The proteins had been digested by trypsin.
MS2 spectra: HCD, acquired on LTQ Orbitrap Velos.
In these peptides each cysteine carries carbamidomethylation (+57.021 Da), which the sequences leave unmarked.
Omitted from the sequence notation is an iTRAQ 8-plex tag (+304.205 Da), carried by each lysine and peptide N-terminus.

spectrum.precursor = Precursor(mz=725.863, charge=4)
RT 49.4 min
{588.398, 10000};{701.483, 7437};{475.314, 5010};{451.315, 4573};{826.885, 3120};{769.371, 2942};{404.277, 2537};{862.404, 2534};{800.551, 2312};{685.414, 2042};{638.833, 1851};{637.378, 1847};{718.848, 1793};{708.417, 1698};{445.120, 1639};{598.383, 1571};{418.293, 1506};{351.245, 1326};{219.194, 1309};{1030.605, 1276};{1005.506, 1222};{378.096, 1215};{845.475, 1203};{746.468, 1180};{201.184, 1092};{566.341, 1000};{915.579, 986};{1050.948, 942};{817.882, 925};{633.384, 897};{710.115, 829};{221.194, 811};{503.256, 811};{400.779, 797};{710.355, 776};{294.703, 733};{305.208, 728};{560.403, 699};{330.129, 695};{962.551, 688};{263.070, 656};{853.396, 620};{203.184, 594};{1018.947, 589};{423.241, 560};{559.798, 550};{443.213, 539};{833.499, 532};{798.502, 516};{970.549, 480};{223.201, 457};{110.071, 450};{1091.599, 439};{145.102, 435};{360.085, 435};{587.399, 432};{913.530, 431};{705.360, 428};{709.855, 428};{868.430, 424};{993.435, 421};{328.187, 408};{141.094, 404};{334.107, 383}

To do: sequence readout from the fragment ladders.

Precursor m/z 725.863, charge 4+, neutral mass 2899.423 Da.

The y ladder begins at 19.018 (water plus a proton) and is read from the C-terminus:
y1 451.315: +432.297 = K(+304.21)
y2 566.341: +115.026 = D
y3 637.378: +71.037 = A
y4 708.417: +71.039 = A
y5 845.475: +137.058 = H
y6 1005.506: +160.031 = C(+57.02)
Step from the last y ion to MH+: 1894.92 = an unread stretch

b fragments, read from the N-terminus, starting with one proton (1.007):
b1 404.277: +403.270 = V with the terminal +304.21
b2 475.314: +71.037 = A
b3 588.398: +113.084 = L/I
b4 701.483: +113.085 = L/I
b5 800.551: +99.068 = V
b6 915.579: +115.028 = D
b7 1030.605: +115.026 = D

From b 1030.605, y 1005.506 and the neutral mass: 865.33 = an unread stretch

Partial sequence: VALLVDD[865.33]CHAADK. L is written for L/I.

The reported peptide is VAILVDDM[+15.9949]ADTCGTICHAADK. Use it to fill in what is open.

M[+15.9949]ADTC[+57.0215]GTI weighs 865.331, for the gap of 865.33.
Total: 2899.434 Da calculated, 2899.423 Da from the precursor.

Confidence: confident
Fragment matches: imm H = 110.071, int. DM[+15.9949] = 263.070, intact tag = 305.208, int. LVD = 328.187, int. VDD = 330.129, int. DM[+15.9949]A = 334.107, int. DDM[+15.9949] = 378.096, b1 = 404.277, y5++ = 423.241, int. LVDD = 443.213, y1 = 451.315, b2 = 475.314, y6++ = 503.256, y7++ = 559.798, a3 = 560.403, y2 = 566.341, b3 = 588.398, y3 = 637.378, y9++ = 638.833, b4 = 701.483, y4 = 708.417, prec-CH4SO++++ = 709.855, prec-CH4SO++++ iso1 = 710.115, prec-CH4SO++++ iso2 = 710.355, y10++ = 718.848, y11++ = 769.371, b5 = 800.551, y12-H2O++ = 817.882, y12++ = 826.885, y5 = 845.475, y13-H2O++ = 853.396, y13++ = 862.404, b6 = 915.579, y15++ = 993.435, y6 = 1005.506, y16-CH4SO++ = 1018.947, b7 = 1030.605, y16++ = 1050.948